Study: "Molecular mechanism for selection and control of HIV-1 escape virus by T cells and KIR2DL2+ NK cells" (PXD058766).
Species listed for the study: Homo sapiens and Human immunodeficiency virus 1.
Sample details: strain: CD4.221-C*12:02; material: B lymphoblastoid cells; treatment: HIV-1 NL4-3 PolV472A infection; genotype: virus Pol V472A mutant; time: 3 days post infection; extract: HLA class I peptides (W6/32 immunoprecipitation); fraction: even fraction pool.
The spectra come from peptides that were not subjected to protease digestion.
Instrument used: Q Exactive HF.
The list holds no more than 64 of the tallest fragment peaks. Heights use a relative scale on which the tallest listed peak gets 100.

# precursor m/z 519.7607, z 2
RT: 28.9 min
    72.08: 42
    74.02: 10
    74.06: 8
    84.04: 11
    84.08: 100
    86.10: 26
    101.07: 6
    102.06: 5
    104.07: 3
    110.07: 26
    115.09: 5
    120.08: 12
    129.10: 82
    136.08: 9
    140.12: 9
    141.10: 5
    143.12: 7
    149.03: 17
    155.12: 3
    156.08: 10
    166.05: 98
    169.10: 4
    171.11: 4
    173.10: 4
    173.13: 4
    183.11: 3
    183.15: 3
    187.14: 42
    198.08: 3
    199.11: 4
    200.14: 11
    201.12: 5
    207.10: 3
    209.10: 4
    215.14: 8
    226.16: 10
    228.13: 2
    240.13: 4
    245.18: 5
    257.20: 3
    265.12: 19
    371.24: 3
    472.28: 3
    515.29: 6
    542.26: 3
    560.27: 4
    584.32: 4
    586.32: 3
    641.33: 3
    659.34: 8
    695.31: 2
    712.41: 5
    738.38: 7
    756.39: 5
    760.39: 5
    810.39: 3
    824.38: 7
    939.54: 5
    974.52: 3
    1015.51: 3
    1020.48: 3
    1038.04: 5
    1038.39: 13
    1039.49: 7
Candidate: TIKENSTVM(ox) - 0.99
Chemical formula: C42H75N11O17S
Calculated mass: 1037.5063 Da
From protein: Very large A-kinase anchor protein (CRYBG3, Q68DQ2)
Position in protein: 407-415
Protein's organism: Homo sapiens
Stretches of unproven order: T1-I2, K3-E4, S6-T7
Fragment matches: imm. K-17 84.08 | y1 166.05 | a2 187.14 | imm. V 72.08 | imm. L/I 86.10 | y2 265.12 | imm. E-18 84.04 | a1 74.06 | b2 215.14 | y7 824.38 | b7-18 756.39 | imm. E 102.06 | y2-64 201.12 | y7-64 760.39 | b4 472.28 | b5 586.32